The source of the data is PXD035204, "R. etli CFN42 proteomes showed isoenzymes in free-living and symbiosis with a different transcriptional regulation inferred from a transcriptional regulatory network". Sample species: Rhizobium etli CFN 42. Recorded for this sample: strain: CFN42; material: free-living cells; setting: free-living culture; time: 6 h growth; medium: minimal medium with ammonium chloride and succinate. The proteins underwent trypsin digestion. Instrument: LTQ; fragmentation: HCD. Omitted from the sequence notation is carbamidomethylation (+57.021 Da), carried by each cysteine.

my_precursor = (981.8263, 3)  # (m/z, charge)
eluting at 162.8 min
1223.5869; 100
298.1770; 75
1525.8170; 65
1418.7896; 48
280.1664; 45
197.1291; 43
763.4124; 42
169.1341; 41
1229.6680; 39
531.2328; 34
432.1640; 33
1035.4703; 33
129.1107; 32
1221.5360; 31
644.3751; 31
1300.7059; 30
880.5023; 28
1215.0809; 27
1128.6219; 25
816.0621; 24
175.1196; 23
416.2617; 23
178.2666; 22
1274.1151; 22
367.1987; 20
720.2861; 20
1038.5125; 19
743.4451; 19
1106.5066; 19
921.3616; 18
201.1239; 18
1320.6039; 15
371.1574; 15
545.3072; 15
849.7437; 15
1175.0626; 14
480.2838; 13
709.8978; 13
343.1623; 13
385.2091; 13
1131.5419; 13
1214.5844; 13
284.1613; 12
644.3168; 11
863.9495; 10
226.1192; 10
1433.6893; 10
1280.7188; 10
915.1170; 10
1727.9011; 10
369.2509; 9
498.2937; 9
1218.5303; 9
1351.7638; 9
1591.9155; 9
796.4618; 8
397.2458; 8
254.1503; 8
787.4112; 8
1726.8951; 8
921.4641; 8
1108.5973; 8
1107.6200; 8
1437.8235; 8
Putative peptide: ISPVTPSGESFDSNPQATFTHVVEGLAR, 99%
Mass error: +5.5 ppm
Bond coverage: 19 of 27
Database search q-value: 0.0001
Protein's organism: Rhizobium etli
Precursor neutral mass: 2942.457 Da
Ion assignments:
ion	m/z
int PV-CO	169.1341
y1	175.1196
int PV	197.1291
b2	201.1239
int PQ	226.1192
b3-H2O	280.1664
int SPV	284.1613
b3	298.1770
int TPSG	343.1623
a4	369.2509
int PSGE	371.1574
int SPVT	385.2091
b4	397.2458
y4	416.2617
b5-H2O	480.2838
b5	498.2937
y5	545.3072
y6	644.3751
y7	743.4451
y14^2	763.4124
y16^2	863.9495
y8	880.5023
y26^3	915.1170
y17^2	921.4641
y19^2	1038.5125
y10	1128.6219
y21^2	1131.5419
y22^2	1175.0626
y23-H2O^2	1214.5844
y23-NH3^2	1215.0809
y23^2	1223.5869
y11	1229.6680
y24^2	1274.1151
y12	1300.7059
y14	1525.8170
y16	1726.8951
y16 iso1	1727.9011